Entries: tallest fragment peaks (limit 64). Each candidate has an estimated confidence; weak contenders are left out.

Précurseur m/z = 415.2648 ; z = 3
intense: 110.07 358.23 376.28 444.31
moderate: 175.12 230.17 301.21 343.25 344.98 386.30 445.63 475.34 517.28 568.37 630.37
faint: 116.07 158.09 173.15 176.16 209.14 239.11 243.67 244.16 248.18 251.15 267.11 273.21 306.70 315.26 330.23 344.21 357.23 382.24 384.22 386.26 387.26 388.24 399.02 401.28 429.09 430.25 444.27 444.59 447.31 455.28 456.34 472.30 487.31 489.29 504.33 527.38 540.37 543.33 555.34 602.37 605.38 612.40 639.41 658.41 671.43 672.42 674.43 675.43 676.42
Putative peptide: [TMT6plex]-QPLATQK[TMT6plex], probability 0.99
Mods: a TMT 6/10/11-plex tag on the N-terminus and a TMT 6/10/11-plex tag on K7
Elemental formula: C50[13C]8H100N12[15N]2O15
Share of listed intensity explained: 31%
Cleavages seen: 6 of 6
Protein match: Microtubule-associated protein 1B (Map1b, P15205)
Protein positions: 513-519
Species: Rattus norvegicus
Precursor neutral mass: 1242.773 Da
Order taken from the database: none
Peak annotations: 230.17 [tag ion] | 244.16 [y2-NH3^2+] | 330.23 [a1] | 358.23 [b1] | 376.28 [y1] | 455.28 [b2] | 487.31 [y2-NH3] | 504.33 [y2] | 540.37 [a3] | 568.37 [b3] | 605.38 [y3] | 639.41 [b4] | 658.41 [y4-H2O] | 676.42 [y4]

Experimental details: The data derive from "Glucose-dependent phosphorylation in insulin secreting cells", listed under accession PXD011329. Origin (species): Rattus norvegicus. Conditions of this sample: strain: INS-1E; material: cell lysate; medium: Krebs-Ringer bicarbonate HEPES buffer; multiplexed conditions: high glucose 16.7 mM and low glucose 2.5 mM at 5, 30 and 60 min. Protease used: trypsin. Recorded on LTQ Orbitrap Elite.